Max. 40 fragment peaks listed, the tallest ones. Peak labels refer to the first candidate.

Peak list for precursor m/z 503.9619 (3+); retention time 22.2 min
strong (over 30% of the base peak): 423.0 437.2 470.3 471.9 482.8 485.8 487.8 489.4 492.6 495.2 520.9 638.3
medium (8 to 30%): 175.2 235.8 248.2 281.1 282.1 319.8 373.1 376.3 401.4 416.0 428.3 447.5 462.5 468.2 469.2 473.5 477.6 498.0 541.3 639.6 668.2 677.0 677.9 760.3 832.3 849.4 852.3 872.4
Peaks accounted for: 175.2 is y1, 235.8 is y4++, 319.8 is y6++, 373.1 is y3, 401.4 is b6++, 437.2 is b7++, 470.3 is y4, 498.0 is precursor-H2O+++, 520.9 is b9++, 541.3 is y5, 638.3 is y6, 872.4 is b7
Suggested sequence: [TMT6plex]-RGTLSGAPAPPTR - secure, 99%
Mods: a TMT 6/10/11-plex tag on the N-terminus; Calculated mass: 1508.8626 Da; Cleavages seen: 6 of 12; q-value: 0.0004; From protein: Kinesin-like protein KIFC1 (KIFC1, Q9BW19); Protein positions: 357-369; Species: Homo sapiens; Measured neutral mass: 1508.864 Da; Order taken from the database: R1-G6, P11-T12

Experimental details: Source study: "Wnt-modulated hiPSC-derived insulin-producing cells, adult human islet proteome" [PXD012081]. Taxon: Homo sapiens. Recorded for this sample: run type: fraction series; material: hiPSC-derived pancreatic endocrine cells and adult pancreatic islets (mixed in TMT pool); extract: basic pH reversed-phase peptide fraction. The peptides result from digestion with trypsin. Instrument: Orbitrap Fusion (fragmentation by CID). Fragments were measured at unit resolution, so match them within 0.5 m/z.